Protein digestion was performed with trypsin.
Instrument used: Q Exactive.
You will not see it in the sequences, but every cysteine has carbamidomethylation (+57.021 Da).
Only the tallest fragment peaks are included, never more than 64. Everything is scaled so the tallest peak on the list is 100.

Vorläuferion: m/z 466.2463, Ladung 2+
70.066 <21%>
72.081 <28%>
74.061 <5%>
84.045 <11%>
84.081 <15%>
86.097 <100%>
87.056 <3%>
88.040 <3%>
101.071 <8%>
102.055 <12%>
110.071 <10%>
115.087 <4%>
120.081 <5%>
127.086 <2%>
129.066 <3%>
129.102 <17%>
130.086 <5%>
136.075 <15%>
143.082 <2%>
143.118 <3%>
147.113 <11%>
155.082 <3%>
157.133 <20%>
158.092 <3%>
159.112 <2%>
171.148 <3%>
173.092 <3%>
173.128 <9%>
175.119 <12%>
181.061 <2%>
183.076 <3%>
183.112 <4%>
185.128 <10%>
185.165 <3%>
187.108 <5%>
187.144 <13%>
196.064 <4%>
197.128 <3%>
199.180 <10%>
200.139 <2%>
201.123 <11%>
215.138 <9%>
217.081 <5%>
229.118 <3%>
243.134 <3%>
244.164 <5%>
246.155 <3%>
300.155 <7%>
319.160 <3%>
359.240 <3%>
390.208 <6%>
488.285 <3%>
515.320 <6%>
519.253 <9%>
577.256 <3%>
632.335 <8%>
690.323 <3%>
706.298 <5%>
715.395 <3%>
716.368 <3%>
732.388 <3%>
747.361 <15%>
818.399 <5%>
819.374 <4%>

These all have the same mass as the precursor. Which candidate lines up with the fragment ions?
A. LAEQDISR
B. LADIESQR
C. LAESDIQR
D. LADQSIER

Answer: B
b and y ions matched in the spectrum: 4 for A, 8 for B, 4 for C and 6 for D.

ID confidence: very strong, 99%
Ion assignments: y1 = 175.119; y3 = 390.208; y4 = 519.253; y5 = 632.335; y6 = 747.361; y7 = 818.399; b2 = 185.128; b3 = 300.155; y1-17 = 158.092; a2 = 157.133; imm. E-18 = 84.045; imm. L/I = 86.097; imm. D = 88.040; imm. Q = 101.071; imm. E = 102.055